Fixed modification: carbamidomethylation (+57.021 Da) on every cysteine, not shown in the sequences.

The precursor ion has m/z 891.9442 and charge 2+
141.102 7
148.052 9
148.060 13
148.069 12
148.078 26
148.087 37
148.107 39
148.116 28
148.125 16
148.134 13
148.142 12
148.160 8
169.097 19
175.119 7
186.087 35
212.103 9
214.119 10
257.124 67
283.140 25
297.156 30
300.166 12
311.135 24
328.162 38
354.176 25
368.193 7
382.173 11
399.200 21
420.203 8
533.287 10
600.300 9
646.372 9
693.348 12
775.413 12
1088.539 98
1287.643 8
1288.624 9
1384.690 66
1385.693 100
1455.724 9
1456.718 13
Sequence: ANAAAPAQPSEELINMR [99%]
PTMs: none; Elemental formula: C74H123N23O26S; Precursor mass error: +0.5 ppm; Share of listed intensity explained: 67%; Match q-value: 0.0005; Neutral mass: 1781.874 Da; Order taken from the database: A1-N2, A7-Q8, P9-E11, N15-M16
Ions assigned:
| m/z | ion |
|---|---|
| 1385.693 | y12 M+1 |
| 1088.539 | y9 |
| 257.124 | b3 |
| 1384.690 | y12 |
| 328.162 | b4 |
| 186.087 | b2 |
| 297.156 | PAQ internal |
| 311.135 | b4-NH3 |
| 399.200 | b5 |
| 169.097 | AP internal |
| 1456.718 | y13 M+1 |
| 775.413 | y6 |
| 300.166 | a4 |
| 382.173 | b5-NH3 |
| 214.119 | AAA internal |
| 533.287 | y4 |
| 1455.724 | y13 |
| 646.372 | y5 |
| 420.203 | y3 |
| 1287.643 | y11 |
| 368.193 | APAQ internal |
| 141.102 | AP-CO internal |
| 175.119 | y1 |

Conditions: The proteins were cleaved with trypsin. The mass spectrometer was Orbitrap Fusion.